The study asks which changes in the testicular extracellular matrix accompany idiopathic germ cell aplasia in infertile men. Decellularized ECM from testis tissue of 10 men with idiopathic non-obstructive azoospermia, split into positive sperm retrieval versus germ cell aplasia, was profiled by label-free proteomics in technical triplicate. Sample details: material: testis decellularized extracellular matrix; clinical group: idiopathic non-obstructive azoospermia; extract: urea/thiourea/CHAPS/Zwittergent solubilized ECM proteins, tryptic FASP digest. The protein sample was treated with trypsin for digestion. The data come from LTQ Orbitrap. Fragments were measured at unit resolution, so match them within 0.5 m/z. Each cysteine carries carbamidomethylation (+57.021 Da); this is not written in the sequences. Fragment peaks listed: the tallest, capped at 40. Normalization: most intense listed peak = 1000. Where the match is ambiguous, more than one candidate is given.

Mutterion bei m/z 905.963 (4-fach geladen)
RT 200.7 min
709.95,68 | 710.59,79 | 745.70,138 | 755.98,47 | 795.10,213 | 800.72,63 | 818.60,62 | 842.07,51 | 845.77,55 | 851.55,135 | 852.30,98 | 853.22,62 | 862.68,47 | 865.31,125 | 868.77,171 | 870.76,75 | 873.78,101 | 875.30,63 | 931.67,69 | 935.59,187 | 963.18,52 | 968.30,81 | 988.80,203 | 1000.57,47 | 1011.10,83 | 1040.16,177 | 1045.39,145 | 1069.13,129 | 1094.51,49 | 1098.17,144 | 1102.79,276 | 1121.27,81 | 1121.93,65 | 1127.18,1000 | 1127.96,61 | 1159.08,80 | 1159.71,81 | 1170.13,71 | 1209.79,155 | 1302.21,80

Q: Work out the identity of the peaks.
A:
745.70: y13 2+
795.10: y14 2+
851.55: y15 2+
931.67: y16 2+
988.80: y17 2+
1045.39: y18 2+
1102.79: y19 2+
1159.08: y20 2+
1209.79: y21 2+
1302.21: y23 2+
868.77: y23 3+
968.30: y26 3+
1011.10: y27 3+
1040.16: y28 3+
1069.13: y29 3+
1098.17: y30 3+
1127.18: y31 3+
1000.57: b10-H2O

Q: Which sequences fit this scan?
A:
1. IESSSSQVAEGQTLDLNCLVAGQAHAQVTWHKR [0.99]